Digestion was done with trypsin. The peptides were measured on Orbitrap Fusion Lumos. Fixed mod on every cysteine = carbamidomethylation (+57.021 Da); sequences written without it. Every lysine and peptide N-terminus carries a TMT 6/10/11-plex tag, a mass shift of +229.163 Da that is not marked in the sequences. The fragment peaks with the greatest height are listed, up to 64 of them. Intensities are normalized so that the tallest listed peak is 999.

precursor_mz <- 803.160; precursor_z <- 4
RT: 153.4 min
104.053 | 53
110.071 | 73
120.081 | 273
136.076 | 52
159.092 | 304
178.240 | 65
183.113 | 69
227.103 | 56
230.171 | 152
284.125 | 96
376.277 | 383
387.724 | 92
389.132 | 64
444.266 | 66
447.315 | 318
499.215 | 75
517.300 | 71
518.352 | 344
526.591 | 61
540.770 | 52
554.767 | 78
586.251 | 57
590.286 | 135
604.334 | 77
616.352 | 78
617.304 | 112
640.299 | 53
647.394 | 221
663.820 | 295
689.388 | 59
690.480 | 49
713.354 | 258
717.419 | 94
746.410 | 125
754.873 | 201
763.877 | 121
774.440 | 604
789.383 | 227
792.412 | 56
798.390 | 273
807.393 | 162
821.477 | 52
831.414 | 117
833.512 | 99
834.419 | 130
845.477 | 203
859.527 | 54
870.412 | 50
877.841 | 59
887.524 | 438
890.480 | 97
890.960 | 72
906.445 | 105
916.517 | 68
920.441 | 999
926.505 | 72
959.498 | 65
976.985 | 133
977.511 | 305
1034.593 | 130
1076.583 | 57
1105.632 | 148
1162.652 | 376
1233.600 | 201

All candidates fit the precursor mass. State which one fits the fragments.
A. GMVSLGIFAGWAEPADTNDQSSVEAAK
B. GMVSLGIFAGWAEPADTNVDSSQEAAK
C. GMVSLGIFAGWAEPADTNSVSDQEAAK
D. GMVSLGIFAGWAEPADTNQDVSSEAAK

GMVSLGIFAGWAEPADTNSVSDQEAAK, candidate C.

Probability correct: 0.99
Peak identities:
y1 376.277
y2 447.315
y3 518.352
y4 647.394
y6 890.480
y7 977.511
y8 1076.583
y14²⁺ 831.414
b3 517.300
b4 604.334
b5 717.419
b6 774.440
b7 887.524
b8 1034.593
b9 1105.632
b10 1162.652
y7-H2O 959.498
a7 859.527
internal EP 227.103
internal PAD 284.125
internal PADTN 499.215
internal PADTNS 586.251
immonium M 104.053
immonium F 120.081
immonium W 159.092
cleaved tag 230.171